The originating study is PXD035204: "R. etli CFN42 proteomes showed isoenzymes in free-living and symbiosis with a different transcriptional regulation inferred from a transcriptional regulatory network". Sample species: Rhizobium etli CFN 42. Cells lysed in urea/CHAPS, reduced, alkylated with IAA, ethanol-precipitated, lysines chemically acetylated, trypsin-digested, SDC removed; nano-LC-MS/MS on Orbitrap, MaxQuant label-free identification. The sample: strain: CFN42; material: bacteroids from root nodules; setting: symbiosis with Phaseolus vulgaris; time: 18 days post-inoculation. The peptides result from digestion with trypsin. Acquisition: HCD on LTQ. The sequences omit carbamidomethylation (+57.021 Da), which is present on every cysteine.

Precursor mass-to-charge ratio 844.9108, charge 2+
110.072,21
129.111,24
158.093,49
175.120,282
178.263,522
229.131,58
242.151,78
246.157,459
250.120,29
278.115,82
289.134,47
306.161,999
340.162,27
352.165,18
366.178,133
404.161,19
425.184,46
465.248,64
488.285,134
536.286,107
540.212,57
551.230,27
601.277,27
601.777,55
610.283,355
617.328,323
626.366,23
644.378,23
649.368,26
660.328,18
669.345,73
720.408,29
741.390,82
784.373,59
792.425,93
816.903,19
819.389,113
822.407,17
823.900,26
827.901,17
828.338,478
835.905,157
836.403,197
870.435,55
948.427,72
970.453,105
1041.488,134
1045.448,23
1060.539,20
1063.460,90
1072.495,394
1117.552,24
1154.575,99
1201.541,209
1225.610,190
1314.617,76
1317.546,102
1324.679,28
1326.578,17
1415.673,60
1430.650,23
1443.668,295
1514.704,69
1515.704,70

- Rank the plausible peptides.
  AGLIDRDESDELEAR 0.99

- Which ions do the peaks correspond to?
  175.120: y1 | 246.157: y2 | 488.285: y4 | 617.328: y5 | 819.389: y7 | 948.427: y8 | 1063.460: y9 | 610.283: y10^2 | 242.151: b3 | 626.366: b6 | 741.390: b7 | 870.435: b8 | 1072.495: b10 | 1201.541: b11 | 601.277: b11^2 | 1314.617: b12 | 1443.668: b13 | 1514.704: b14 | 158.093: y1-17 | 229.131: y2-17 | 1045.448: y9-18 | 601.777: y10-17^2 | 1430.650: y12-17 | 1415.673: a13 | 835.905: precursor-18^2 | 836.403: precursor-17^2 | 1515.704: b14 M+1

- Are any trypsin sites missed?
  1 left uncut: after R6.

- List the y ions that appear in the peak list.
  y1, y2, y4, y5, y7, y8, y9 and y10.

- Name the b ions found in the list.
  b3, b6, b7, b8, b10, b11, b12, b13 and b14.